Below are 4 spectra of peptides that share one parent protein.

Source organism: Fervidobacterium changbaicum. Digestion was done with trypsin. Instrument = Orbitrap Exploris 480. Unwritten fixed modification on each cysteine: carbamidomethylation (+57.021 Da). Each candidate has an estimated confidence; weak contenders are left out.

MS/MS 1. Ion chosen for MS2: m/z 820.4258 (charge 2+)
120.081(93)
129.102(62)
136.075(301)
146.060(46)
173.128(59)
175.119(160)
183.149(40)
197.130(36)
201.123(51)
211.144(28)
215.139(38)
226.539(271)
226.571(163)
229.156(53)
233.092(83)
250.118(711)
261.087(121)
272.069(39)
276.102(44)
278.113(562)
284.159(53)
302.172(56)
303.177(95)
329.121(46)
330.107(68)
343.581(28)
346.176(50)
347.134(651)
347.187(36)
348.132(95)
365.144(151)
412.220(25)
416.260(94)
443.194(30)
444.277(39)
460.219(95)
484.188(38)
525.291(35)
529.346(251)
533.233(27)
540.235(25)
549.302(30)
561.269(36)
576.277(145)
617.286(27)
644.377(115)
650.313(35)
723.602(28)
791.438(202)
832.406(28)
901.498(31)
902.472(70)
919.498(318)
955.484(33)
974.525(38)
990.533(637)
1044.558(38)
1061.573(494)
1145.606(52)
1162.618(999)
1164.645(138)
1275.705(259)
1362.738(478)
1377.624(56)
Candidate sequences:
* NYSITAAQFDLLQR - 0.99
Annotated peaks:
* 1162.618 = y10
* 250.118 = a2
* 347.134 = b3-H2O
* 990.533 = y8
* 278.113 = b2
* 1061.573 = y9
* 1362.738 = y12
* 919.498 = y7
* 136.075 = imm Y
* 1275.705 = y11
* 529.346 = y4
* 791.438 = y6
* 175.119 = y1
* 365.144 = b3
* 261.087 = b2-NH3
* 644.377 = y5
* 460.219 = b4-H2O
* 303.177 = y2
* 416.260 = y3
* 120.081 = imm F
* 902.472 = y7-NH3
* 173.128 = int SI-CO
* 302.172 = int SIT
* 284.159 = int SIT-H2O
* 201.123 = int SI
* 215.139 = int IT
* 197.130 = int IT-H2O
* 561.269 = b5-H2O
* 650.313 = b6

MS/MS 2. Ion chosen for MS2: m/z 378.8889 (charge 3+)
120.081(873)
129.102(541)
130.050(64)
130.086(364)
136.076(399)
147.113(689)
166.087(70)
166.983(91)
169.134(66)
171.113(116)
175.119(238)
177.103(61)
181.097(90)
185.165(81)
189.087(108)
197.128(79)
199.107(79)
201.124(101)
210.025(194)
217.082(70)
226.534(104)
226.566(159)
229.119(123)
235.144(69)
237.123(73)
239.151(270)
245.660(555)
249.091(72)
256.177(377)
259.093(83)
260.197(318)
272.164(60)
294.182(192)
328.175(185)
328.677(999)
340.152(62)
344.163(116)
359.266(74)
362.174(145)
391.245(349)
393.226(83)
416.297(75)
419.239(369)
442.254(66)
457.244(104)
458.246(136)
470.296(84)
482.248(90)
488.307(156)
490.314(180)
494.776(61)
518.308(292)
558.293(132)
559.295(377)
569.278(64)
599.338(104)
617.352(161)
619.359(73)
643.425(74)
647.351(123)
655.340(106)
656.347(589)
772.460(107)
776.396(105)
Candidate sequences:
* VRYVEEVIK - 0.99
Annotated peaks:
* 120.081 = b2-NH3 2+
* 147.113 = y1
* 129.102 = y1-H2O
* 136.076 = imm Y
* 256.177 = b2
* 419.239 = b3
* 130.086 = y1-NH3
* 391.245 = a3
* 260.197 = y2
* 518.308 = b4
* 239.151 = b2-NH3
* 490.314 = a4
* 617.352 = y5
* 488.307 = y4
* 229.119 = int VE
* 647.351 = b5
* 776.396 = b6
* 599.338 = y5-H2O
* 201.124 = int VE-CO
* 470.296 = y4-H2O
* 259.093 = int EE
* 359.266 = y3
* 619.359 = a5
* 494.776 = b8 2+

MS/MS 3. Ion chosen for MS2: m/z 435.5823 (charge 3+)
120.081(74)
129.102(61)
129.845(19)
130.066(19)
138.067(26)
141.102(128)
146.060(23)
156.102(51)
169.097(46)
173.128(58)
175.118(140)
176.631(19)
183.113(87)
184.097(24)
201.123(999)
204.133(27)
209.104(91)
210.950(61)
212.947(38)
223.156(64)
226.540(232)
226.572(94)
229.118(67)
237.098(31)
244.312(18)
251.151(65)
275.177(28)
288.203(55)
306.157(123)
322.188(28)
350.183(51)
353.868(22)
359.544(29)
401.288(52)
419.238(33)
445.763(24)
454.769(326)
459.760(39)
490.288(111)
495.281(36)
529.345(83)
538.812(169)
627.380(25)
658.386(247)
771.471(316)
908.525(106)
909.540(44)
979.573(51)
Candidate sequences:
* DLPAHLEQLLR - 0.99
Annotated peaks:
* 201.123 = a2
* 454.769 = y7 2+
* 771.471 = y6
* 658.386 = y5
* 538.812 = y9 2+
* 175.118 = y1
* 141.102 = int PA-CO
* 306.157 = int PAH
* 490.288 = y8 2+
* 908.525 = y7
* 209.104 = int AH
* 529.345 = y4
* 229.118 = b2
* 251.151 = int HL
* 223.156 = int HL-CO
* 288.203 = y2
* 401.288 = y3
* 979.573 = y8
* 169.097 = int PA
* 419.238 = int LPAH
* 359.544 = y9 3+
* 322.188 = int AHL
* 445.763 = y7-H2O 2+

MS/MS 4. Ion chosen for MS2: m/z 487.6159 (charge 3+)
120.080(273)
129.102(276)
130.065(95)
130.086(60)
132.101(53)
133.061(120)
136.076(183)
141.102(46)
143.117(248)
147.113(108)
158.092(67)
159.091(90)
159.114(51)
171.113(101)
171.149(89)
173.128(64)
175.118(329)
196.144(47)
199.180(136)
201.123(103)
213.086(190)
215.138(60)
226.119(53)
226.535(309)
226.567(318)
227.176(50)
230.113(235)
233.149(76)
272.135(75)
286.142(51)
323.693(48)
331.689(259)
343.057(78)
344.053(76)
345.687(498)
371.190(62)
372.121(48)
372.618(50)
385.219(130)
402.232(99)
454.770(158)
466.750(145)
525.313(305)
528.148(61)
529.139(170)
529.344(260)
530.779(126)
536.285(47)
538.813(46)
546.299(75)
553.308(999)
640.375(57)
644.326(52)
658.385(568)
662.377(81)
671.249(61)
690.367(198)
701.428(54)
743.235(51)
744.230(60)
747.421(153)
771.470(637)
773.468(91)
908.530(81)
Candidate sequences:
* RDLPAHLEQLLR - 0.99
Annotated peaks:
* 553.308 = b5
* 771.470 = y6
* 658.385 = y5
* 345.687 = b6 2+
* 175.118 = y1
* 525.313 = a5
* 529.344 = y4
* 690.367 = b6
* 454.770 = y7 2+
* 466.750 = b8 2+
* 199.180 = int LL-CO
* 385.219 = b3
* 530.779 = b9 2+
* 402.232 = b7 2+
* 908.530 = y7
* 662.377 = a6
* 272.135 = b2
* 158.092 = y1-NH3
* 371.190 = int LEQ
* 640.375 = y5-H2O
* 227.176 = int LL
* 536.285 = b5-NH3
* 538.813 = y9 2+

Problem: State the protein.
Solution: MarR family transcriptional regulator (CBS1_02130, A0ABX5QQG9).

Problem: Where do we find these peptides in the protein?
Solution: RDLPAHLEQLLR (14-25), DLPAHLEQLLR (15-25), NYSITAAQFDLLQR (41-54), VRYVEEVIK (122-130).

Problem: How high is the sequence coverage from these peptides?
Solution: Coverage by residue: 35 of 156 (22%).